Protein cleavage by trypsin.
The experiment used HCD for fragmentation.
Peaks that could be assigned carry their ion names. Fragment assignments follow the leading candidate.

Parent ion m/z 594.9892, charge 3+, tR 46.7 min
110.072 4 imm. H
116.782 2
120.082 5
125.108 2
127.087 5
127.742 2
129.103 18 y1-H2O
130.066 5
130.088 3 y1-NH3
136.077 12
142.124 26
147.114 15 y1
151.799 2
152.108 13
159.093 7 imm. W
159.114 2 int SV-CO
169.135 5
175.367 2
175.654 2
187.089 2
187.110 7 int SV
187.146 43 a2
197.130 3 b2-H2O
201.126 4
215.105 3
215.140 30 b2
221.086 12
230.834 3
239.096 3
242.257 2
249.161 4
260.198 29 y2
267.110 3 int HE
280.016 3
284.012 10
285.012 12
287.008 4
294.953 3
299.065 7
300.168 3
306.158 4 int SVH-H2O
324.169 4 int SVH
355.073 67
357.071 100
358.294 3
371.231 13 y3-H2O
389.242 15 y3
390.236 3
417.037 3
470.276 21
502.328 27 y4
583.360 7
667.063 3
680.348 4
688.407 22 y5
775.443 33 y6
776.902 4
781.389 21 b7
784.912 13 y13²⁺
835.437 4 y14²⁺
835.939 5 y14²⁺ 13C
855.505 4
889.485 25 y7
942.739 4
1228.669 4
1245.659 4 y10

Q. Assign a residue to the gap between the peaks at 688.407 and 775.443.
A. The interval measures 87.036 and matches serine (S), residue mass 87.032.

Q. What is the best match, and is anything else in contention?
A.
* LTSVHENLNSWIELK (0.99)

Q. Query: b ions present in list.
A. b2 and b7.

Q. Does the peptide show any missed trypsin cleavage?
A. It has none.

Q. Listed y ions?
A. y1, y2, y3, y4, y5, y6, y7, y10, y13 and y14.

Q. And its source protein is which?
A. E3 ubiquitin-protein ligase MYCBP2 (MYCBP2, O75592), residues 2083 to 2097.